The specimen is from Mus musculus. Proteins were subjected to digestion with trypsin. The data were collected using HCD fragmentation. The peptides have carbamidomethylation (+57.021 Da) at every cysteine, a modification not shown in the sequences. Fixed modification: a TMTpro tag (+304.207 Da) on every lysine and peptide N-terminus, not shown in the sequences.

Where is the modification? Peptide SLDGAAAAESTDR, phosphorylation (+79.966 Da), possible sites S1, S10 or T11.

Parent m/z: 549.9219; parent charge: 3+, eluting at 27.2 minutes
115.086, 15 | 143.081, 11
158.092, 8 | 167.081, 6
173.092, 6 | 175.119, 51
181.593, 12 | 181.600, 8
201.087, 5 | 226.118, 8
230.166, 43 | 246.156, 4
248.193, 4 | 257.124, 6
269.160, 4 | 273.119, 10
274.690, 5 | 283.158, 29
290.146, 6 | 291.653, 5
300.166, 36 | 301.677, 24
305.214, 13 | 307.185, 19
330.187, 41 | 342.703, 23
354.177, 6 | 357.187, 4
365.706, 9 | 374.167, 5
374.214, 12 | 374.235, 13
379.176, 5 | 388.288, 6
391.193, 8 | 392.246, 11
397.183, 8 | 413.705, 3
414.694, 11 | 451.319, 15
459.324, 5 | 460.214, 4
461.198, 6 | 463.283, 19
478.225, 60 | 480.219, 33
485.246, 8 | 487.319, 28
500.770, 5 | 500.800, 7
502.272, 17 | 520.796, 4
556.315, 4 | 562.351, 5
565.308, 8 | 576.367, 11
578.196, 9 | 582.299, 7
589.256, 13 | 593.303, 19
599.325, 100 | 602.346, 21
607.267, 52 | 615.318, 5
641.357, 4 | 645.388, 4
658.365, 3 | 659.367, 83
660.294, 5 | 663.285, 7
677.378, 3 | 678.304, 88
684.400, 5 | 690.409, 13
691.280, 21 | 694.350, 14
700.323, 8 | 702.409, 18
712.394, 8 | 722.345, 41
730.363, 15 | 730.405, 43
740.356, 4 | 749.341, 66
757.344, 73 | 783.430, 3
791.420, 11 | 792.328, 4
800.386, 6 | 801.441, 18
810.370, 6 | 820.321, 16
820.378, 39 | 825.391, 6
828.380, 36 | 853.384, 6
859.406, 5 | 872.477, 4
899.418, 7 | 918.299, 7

The site turns out to be S1: S(ph)LDGAAAAESTDR. y6+ at 678.304, y7+ at 749.341 and b4+ at 757.344 can be explained by S1 but not by S10. The signal assigned to y6+ at 678.304, y7+ at 749.341 and b4+ at 757.344 is compatible with S1 and not with T11.

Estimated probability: 0.99
Fragment assignments: {"y1+": 175.119, "y2+": 290.146, "y3+": 391.193, "y4+": 478.225, "y5+": 607.267, "y6+": 678.304, "y7+": 749.341, "y8+": 820.378, "b3+": 700.323, "b4+": 757.344, "b5+": 828.380, "b6+": 899.418, "y1-NH3+": 158.092, "y2-NH3+": 273.119, "y3-NH3+": 374.167, "y4-H2O+": 460.214, "y4-NH3+": 461.198, "y5-H2O+": 589.256, "y6-H2O+": 660.294, "b2-H3PO4+": 487.319, "b3-H3PO4+": 602.346, "b4-H3PO4+": 659.367, "b5-H3PO4+": 730.405, "b5-H2O+": 810.370, "b6-H3PO4+": 801.441, "b7-H3PO4+": 872.477, "a5+": 800.386, "internal AA-CO": 115.086, "internal AA": 143.081, "internal AE-CO": 173.092, "internal AE": 201.087, "cleaved tag": 305.214}